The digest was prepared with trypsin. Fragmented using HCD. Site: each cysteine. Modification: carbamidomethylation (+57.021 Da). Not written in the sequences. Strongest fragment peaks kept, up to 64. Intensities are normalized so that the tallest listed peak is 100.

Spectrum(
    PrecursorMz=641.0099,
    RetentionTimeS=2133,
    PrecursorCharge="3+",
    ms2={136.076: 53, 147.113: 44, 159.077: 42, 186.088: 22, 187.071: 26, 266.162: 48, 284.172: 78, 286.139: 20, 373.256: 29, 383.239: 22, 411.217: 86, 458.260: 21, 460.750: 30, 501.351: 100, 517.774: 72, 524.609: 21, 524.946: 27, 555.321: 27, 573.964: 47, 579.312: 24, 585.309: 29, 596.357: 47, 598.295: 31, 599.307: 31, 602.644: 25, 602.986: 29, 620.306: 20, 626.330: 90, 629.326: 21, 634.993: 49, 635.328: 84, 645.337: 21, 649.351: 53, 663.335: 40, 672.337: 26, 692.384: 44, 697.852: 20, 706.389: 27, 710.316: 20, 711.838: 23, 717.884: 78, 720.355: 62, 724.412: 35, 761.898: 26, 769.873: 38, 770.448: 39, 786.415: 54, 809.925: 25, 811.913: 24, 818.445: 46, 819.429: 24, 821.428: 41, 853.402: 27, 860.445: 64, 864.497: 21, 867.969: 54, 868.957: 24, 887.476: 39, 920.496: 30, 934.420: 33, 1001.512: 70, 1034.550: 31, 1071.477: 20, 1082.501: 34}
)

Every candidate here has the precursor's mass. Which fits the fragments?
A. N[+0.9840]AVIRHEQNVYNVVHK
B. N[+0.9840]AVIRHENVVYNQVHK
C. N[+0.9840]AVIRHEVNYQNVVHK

The answer is C, N[+0.9840]AVIRHEVNYQNVVHK. For the b and y ions, the match counts are 16 for A, 16 for B and 24 for C.

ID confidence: 99%
Labelled peaks: 136.076 = imm(Y), 147.113 = y1, 159.077 = a2, 187.071 = b2, 266.162 = y2-H2O, 284.172 = y2, 286.139 = b3, 383.239 = y3, 411.217 = b7++, 460.750 = b8++, 517.774 = b9++, 555.321 = b5, 596.357 = y5, 599.307 = b10++, 635.328 = parent-NH3+++, 663.335 = b11++, 692.384 = b6, 711.838 = b12-NH3++, 720.355 = b12++, 724.412 = y6, 761.898 = y12++, 809.925 = y13-NH3++, 818.445 = y13++, 819.429 = b14++, 821.428 = b7, 867.969 = y14++, 887.476 = y7, 920.496 = b8, 1001.512 = y8, 1034.550 = b9